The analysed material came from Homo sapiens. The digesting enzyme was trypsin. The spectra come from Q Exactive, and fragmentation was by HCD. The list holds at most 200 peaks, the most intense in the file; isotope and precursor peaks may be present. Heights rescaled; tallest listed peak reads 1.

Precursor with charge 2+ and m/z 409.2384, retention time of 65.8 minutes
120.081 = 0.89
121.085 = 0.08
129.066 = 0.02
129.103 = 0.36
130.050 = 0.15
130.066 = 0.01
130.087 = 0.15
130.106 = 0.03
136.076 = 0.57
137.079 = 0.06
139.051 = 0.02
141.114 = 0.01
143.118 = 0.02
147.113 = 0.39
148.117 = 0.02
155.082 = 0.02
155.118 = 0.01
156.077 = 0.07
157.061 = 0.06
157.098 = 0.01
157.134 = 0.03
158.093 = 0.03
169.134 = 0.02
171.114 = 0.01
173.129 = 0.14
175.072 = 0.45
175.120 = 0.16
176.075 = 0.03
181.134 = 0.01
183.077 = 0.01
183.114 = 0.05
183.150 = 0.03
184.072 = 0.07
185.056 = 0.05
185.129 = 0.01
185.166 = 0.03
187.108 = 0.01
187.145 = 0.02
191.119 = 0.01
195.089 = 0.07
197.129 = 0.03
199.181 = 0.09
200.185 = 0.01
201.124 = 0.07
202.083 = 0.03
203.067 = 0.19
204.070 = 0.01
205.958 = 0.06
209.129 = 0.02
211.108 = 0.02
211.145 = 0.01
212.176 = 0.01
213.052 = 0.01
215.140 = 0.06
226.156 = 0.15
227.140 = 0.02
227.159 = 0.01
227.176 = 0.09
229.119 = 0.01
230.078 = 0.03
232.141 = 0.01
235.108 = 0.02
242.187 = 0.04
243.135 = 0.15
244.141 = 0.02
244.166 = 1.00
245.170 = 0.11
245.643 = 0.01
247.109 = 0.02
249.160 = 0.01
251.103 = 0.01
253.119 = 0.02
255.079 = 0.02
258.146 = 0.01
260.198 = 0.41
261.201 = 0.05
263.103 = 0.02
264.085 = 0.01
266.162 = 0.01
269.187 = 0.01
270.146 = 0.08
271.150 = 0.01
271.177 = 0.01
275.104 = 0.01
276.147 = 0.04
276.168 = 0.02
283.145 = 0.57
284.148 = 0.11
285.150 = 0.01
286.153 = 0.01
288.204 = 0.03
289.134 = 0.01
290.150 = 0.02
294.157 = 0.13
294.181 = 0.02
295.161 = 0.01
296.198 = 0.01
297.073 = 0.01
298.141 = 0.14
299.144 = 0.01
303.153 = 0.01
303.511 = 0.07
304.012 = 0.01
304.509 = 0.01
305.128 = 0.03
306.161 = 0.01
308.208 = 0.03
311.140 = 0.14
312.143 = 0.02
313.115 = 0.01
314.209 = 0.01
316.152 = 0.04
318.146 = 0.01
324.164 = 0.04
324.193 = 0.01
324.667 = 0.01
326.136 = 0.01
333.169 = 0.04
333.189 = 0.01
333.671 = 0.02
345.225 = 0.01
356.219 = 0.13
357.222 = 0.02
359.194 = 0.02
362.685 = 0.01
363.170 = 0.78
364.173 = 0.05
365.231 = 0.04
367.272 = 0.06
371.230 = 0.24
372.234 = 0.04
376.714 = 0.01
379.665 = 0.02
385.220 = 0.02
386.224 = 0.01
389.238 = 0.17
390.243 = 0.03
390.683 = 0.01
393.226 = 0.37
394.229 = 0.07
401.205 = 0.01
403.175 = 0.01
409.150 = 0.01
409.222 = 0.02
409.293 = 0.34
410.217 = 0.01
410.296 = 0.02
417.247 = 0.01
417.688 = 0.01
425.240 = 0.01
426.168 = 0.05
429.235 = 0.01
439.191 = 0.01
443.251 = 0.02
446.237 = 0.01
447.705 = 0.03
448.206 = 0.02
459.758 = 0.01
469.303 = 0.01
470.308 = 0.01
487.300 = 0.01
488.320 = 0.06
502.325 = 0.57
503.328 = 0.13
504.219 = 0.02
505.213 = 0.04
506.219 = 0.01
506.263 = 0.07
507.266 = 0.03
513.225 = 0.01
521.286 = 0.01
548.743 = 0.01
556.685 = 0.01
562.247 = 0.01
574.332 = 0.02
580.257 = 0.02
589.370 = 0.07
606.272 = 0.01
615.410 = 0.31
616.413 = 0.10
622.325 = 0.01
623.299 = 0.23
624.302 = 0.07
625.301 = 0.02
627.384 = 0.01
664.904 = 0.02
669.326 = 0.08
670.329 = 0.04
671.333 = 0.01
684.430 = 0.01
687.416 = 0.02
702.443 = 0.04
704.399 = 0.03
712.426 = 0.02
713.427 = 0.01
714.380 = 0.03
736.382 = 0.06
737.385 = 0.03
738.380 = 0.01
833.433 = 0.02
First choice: DSLIELK, probability 99%
Modified residues: none
Calculated monoisotopic mass: 816.4593 Da
Share of listed intensity explained: 31%
Bond coverage: 6 of 6
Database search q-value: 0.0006
Source protein: THO complex subunit 2 (THOC2, Q8NI27)
Order taken from the database: none
Fragment ions: y1-H2O (129.103) | y1-NH3 (130.087) | y1 (147.113) | y1 isotope (148.117) | a2 (175.072) | a2 isotope (176.075) | b2-H2O (185.056) | b2 (203.067) | b2 isotope (204.070) | y2-H2O (242.187) | y2 (260.198) | y2 isotope (261.201) | internal SLI-H2O (296.198) | b3-H2O (298.141) | b3-H2O isotope (299.144) | y5++ (308.208) | internal SLI (314.209) | b3 (316.152) | internal LIE (356.219) | internal LIE isotope (357.222) | y3-H2O (371.230) | y3-H2O isotope (372.234) | y3 (389.238) | y3 isotope (390.243) | b4 (429.235) | internal SLIE (443.251) | internal LIEL (469.303) | internal LIEL isotope (470.308) | y4 (502.325) | y4 isotope (503.328) | y5 (615.410) | y5 isotope (616.413) | y6-H2O (684.430) | y6 (702.443)